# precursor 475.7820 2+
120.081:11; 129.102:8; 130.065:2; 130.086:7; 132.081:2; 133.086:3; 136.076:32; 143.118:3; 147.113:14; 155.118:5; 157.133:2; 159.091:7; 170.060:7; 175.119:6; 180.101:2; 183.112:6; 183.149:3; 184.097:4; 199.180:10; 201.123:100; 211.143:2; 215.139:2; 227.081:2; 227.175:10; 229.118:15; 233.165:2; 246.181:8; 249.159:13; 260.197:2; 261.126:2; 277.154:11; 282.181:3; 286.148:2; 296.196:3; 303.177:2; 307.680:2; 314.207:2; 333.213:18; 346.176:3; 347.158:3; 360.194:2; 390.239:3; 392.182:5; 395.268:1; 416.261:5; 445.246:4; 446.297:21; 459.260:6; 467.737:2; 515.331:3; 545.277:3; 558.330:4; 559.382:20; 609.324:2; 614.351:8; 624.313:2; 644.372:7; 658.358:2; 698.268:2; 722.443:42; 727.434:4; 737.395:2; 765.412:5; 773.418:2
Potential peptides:
* N(deam)LYIISVK 98%
PTMs: deamidation on N1
Monoisotopic mass: 949.5484 Da
Matched intensity: 70%
Bond coverage: 6 of 7
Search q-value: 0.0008
Precursor neutral mass: 949.549 Da
Annotated peaks:
y1 147.113
y2 246.181
y3 333.213
y4 446.297
y5 559.382
y6 722.443
b2 229.118
b3 392.182
y1-H2O 129.102
y1-NH3 130.086
y4-NH3++ 215.139
a2 201.123
internal II-CO 199.180
internal II 227.175
internal LY-CO 249.159
internal LY 277.154
internal IIS-H2O 296.196
internal IIS 314.207
internal LYI 390.239
immonium Y 136.076

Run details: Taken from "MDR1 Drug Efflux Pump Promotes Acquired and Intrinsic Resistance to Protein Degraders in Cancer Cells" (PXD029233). The origin of the sample is Homo sapiens. The proteins had been digested by trypsin. Fragmentation technique: HCD.